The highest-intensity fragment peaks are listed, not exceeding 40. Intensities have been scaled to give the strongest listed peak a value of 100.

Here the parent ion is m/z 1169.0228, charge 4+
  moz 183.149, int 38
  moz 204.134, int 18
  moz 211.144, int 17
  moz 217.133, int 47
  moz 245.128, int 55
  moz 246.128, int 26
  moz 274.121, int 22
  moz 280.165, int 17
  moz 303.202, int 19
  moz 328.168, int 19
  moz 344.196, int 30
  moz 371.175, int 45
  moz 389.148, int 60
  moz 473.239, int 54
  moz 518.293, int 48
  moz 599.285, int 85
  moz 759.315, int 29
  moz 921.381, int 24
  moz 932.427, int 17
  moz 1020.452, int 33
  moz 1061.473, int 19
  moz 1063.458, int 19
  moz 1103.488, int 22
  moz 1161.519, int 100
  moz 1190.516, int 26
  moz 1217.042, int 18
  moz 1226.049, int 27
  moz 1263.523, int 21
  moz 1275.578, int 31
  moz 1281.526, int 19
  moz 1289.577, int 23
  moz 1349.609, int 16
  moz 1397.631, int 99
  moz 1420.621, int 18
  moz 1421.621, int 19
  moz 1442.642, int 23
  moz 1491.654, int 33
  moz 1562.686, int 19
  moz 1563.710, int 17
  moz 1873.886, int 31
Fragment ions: 183.149 [internal PI-CO], 204.134 [y2], 211.144 [internal PI], 217.133 [internal PF-CO], 245.128 [internal PF], 246.128 [internal IC[Carbamidomethyl]-CO], 274.121 [internal IC[Carbamidomethyl]], 303.202 [y3], 328.168 [b3-H2O], 344.196 [internal PFV], 371.175 [internal C[Carbamidomethyl]PI], 389.148 [internal C[Carbamidomethyl]LD], 473.239 [internal LDPF], 518.293 [y5], 599.285 [internal PIC[Carbamidomethyl]LD], 921.381 [b7], 1020.452 [b8], 1061.473 [y27³⁺], 1063.458 [y18²⁺], 1103.488 [b9-H2O], 1161.519 [y20²⁺], 1190.516 [y10-H2O], 1217.042 [y21-H2O²⁺], 1226.049 [y21²⁺], 1263.523 [b10-H2O], 1275.578 [y22²⁺], 1281.526 [b10], 1397.631 [y24²⁺], 1442.642 [y12], 1491.654 [b12], 1562.686 [y13-NH3]
Candidates, best first: {"LTMMWEEVTC[Carbamidomethyl]PIC[Carbamidomethyl]LDPFVEPVSIEC[Carbamidomethyl]GHSFC[Carbamidomethyl]QEC[Carbamidomethyl]ISQVGK": 0.90}
Formula: C201H310N50O64S7
Intensity explained: 86%
Backbone bonds with an ion: 13 of 38
Source protein: E3 ubiquitin-protein ligase TRIM21 (TRIM21, P19474)
Protein positions: 7-45
Species: Homo sapiens
Observed mass: 4672.062 Da
Residues whose order the peaks leave open: L1-E7, T9-C10, P11-I12, C13-D15, P16-F17, P20-V21, S22-H27, S28-I34, S35-Q36, G38-K39

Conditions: Source species: Homo sapiens. Digestion was done with trypsin. Tandem mass spectra were obtained by HCD.